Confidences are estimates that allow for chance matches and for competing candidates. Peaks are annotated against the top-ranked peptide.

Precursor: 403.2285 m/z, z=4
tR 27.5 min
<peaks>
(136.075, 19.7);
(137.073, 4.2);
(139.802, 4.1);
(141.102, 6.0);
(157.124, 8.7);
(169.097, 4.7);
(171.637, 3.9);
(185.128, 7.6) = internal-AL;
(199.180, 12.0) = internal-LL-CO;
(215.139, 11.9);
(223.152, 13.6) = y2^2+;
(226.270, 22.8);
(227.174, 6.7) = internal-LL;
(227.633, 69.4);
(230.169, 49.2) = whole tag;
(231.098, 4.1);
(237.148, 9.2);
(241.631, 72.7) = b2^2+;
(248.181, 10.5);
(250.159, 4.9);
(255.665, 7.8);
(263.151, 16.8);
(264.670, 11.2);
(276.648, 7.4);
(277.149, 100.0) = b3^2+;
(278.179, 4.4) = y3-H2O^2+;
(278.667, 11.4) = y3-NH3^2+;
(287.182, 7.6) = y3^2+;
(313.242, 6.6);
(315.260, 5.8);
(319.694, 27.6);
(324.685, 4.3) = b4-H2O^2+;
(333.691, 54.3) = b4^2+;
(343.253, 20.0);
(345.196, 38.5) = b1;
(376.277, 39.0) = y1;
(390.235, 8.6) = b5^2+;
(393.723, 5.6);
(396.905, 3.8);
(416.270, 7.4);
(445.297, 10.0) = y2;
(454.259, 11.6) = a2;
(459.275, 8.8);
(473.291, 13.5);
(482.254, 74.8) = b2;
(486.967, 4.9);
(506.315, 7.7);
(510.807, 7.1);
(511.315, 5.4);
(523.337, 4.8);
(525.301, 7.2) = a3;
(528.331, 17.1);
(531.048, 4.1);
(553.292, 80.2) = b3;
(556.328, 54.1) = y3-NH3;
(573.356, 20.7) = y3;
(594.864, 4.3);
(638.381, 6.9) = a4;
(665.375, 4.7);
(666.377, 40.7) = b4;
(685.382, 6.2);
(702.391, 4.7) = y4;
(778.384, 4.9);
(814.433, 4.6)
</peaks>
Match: [TMT6plex]-DHALLEEQS[Dehydrated]K[TMT6plex] [90%]
Modified residues: a TMT 6/10/11-plex tag on the N-terminus, dehydration on S9 and a TMT 6/10/11-plex tag on K10
Theoretical neutral mass: 1608.8877 Da
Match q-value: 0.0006
Residues whose order the peaks leave open: none

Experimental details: In terms of species, the sample is from Homo sapiens. The enzyme used for digestion was trypsin. Acquisition: HCD on Orbitrap Fusion.